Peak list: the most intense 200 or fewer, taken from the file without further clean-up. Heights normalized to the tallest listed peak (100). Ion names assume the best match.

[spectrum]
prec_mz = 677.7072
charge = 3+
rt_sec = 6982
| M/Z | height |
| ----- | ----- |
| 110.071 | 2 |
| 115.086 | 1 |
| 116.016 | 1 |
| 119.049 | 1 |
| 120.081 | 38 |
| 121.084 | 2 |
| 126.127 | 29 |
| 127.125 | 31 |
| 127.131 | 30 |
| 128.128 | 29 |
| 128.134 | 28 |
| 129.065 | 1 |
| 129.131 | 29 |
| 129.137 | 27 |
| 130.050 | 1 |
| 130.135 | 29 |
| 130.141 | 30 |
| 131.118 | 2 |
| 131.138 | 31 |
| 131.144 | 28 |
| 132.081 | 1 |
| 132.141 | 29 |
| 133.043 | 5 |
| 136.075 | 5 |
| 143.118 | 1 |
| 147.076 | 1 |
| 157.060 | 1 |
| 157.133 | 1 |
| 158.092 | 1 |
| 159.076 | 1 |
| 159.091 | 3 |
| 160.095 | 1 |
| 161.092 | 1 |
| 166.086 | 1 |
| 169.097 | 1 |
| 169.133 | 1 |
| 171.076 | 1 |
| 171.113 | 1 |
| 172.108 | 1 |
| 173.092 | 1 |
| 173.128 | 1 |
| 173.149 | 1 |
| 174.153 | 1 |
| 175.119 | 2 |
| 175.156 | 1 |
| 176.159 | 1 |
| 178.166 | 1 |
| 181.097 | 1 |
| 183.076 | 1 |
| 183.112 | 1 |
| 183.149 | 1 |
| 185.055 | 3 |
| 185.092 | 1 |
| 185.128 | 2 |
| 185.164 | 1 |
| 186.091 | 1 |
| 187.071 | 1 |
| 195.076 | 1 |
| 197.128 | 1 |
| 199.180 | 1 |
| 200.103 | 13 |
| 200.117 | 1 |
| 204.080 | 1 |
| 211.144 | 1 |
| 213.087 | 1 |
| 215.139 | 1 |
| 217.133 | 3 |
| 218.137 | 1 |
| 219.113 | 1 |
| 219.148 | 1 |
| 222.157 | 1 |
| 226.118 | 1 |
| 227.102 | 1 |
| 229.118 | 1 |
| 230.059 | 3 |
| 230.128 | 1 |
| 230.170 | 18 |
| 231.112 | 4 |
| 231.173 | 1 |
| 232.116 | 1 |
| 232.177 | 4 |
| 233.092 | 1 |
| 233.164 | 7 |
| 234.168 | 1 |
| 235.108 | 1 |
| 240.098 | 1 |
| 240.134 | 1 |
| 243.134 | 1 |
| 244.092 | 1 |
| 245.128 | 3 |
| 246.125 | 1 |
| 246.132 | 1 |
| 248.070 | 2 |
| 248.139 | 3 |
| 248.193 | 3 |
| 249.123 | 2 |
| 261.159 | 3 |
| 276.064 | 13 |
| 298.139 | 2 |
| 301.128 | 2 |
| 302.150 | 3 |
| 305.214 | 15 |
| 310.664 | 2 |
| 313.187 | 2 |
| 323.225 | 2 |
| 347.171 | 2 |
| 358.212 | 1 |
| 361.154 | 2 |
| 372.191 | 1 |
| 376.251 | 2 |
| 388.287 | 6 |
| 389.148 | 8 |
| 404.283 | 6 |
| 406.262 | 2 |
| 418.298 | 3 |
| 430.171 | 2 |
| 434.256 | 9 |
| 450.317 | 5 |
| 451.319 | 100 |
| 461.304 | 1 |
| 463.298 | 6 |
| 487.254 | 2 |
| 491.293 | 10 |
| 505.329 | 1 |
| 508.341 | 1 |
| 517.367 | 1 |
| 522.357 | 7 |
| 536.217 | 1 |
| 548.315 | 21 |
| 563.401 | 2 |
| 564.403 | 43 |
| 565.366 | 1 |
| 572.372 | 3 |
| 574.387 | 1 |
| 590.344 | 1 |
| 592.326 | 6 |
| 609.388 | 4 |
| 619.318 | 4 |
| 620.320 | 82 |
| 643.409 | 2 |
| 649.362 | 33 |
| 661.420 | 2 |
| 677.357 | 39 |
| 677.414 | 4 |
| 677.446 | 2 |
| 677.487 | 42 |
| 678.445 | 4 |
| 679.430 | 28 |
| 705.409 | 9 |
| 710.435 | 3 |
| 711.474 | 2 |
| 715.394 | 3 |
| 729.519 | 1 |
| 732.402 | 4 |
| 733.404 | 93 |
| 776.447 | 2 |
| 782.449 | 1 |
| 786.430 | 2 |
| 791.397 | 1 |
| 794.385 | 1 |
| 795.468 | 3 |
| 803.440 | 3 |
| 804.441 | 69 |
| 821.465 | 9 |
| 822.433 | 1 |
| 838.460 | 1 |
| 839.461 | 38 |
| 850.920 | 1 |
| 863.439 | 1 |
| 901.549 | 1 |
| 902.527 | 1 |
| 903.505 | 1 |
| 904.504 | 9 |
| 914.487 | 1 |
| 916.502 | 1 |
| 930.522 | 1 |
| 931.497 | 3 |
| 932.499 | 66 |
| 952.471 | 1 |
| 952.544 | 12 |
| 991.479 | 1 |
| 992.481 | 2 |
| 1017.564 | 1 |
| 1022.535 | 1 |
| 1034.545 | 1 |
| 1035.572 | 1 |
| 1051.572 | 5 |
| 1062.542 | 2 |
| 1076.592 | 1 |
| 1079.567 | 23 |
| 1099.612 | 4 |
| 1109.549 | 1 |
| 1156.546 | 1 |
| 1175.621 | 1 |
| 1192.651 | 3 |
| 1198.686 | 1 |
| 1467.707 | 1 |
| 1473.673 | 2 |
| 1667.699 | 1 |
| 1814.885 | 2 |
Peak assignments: 451.319 -> y1+; 733.404 -> b4+; 620.320 -> b3+; 804.441 -> b5+; 932.499 -> b6+; 564.403 -> y2+; 120.081 -> imm. F; 839.461 -> y4+; 131.138 -> reporter ion; 127.125 -> reporter ion; 127.131 -> reporter ion; 130.141 -> reporter ion; 129.131 -> reporter ion; 126.127 -> reporter ion; 128.128 -> reporter ion; 132.141 -> reporter ion; 130.135 -> reporter ion; 131.144 -> reporter ion; 679.430 -> y3+; 128.134 -> reporter ion; 129.137 -> reporter ion; 1079.567 -> b7+; 305.214 -> cleaved tag; 276.064 -> int(C[+57.0215]D); 200.103 -> int(AQ); 952.544 -> y5+; 434.256 -> b1+; 705.409 -> a4+; 904.504 -> a6+; 389.148 -> int(LC[+57.0215]D); 233.164 -> int(FL-CO); 592.326 -> a3+; 1051.572 -> a7+; 133.043 -> imm. C(cam); 1099.612 -> y6+; 1192.651 -> b8+; 261.159 -> int(FL); 715.394 -> b4-H2O+; 776.447 -> a5+; 786.430 -> b5-H2O+; 661.420 -> y3-H2O+; 406.262 -> a1+; 347.171 -> int(AQF); 1062.542 -> b7-NH3+; 121.084 -> imm. F 13C; 313.187 -> int(IAQ); 248.070 -> int(C[+57.0215]D-CO); 185.128 -> int(IA); 536.217 -> int(FLC[+57.0215]D); 243.134 -> int(EI); 822.433 -> y4-NH3+; 187.071 -> int(GE); 157.133 -> int(IA-CO); 1467.707 -> b10+; 234.168 -> int(FL-CO) 13C; 914.487 -> b6-H2O+; 172.108 -> int(AQ-CO); 215.139 -> int(EI-CO); 159.076 -> int(GE-CO); 1175.621 -> b8-NH3+; 229.118 -> int(DI)
Best hit: [+304.2071]-EGEIAQFLC[+57.0215]DIK[+304.2071] (99%)
Calculated monoisotopic mass: 2030.1004 Da; Precursor error: -0.3 ppm; Share of listed intensity explained: 75%; Backbone bonds with an ion: 10 of 11; Neutral mass: 2030.100 Da; Stretches of unproven order: G2-E3

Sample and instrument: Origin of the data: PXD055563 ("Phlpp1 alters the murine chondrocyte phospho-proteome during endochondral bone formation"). The sample material stems from Mus musculus. Conditions of this sample: material: chondrocytes; extract: total protein (unenriched); fraction: 03. Digested with trypsin. The peptides were measured on Orbitrap Fusion Lumos.